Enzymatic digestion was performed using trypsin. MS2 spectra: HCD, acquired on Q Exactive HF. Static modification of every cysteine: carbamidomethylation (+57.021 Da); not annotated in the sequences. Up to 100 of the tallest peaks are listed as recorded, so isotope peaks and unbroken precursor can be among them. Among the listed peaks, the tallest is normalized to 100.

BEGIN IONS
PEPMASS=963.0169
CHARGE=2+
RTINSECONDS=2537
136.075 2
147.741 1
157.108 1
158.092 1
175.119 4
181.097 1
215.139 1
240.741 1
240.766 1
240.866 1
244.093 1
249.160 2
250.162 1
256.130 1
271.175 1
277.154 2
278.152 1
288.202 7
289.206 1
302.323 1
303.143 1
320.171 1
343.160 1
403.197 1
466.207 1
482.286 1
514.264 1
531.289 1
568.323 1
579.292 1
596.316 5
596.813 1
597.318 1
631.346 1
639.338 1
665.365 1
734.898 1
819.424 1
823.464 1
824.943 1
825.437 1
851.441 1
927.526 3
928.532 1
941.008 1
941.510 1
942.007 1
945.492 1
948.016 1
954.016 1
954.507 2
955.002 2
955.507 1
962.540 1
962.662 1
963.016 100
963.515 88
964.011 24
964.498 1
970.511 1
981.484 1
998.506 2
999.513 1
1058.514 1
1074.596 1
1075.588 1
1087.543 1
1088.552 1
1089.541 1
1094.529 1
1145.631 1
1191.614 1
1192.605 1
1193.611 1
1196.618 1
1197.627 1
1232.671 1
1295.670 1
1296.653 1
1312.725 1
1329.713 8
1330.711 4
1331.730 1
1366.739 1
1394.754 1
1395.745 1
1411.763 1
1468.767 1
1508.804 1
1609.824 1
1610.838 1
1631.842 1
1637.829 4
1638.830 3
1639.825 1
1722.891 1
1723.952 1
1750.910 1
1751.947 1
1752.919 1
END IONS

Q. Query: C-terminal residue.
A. Arginine [R].

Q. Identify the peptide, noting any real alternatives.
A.
1) LYYRPSAFPTVVNEIR - high

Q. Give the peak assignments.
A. 963.02 [parent^2], 963.52 [parent^2 isotope], 964.01 [parent^2 2nd isotope], 1329.71 [y12], 288.20 [y2], 596.32 [b4], 175.12 [y1], 1637.83 [b14], 1330.71 [y12 isotope], 1638.83 [b14 isotope], 927.53 [y8], 954.51 [parent-NH3^2], 249.16 [a2], 136.08 [imm. Y], 277.15 [b2], 998.51 [b8], 955.00 [parent-NH3^2 isotope], 954.02 [parent-H2O^2], 597.32 [b4 isotope], 1074.60 [y9], 1750.91 [b15], 1295.67 [b11], 271.18 [y2-NH3], 1394.75 [b12], 1145.63 [y10], 928.53 [y8 isotope], 955.51 [parent-NH3^2 2nd isotope], 1232.67 [y11], 1196.62 [b10], 514.26 [y4-NH3], 851.44 [b7], 734.90 [y13-NH3^2], 1639.83 [b14 2nd isotope], 568.32 [a4], 999.51 [b8 isotope], 1508.80 [b13], 289.21 [y2 isotope], 579.29 [b4-NH3], 158.09 [y1-NH3], 819.42 [b14^2], 981.48 [b8-NH3], 639.34 [b11-H2O^2], 256.13 [PSA internal], 970.51 [a8], 665.37 [y12^2], 824.94 [y14^2], 1468.77 [y13-NH3], 244.09 [NE internal], 320.17 [YR internal], 343.16 [VNE internal], 1631.84 [y14-NH3], 531.29 [y4], 157.11 [y1-H2O], 250.16 [a2 isotope], 1197.63 [b10 isotope], 403.20 [PSAF internal]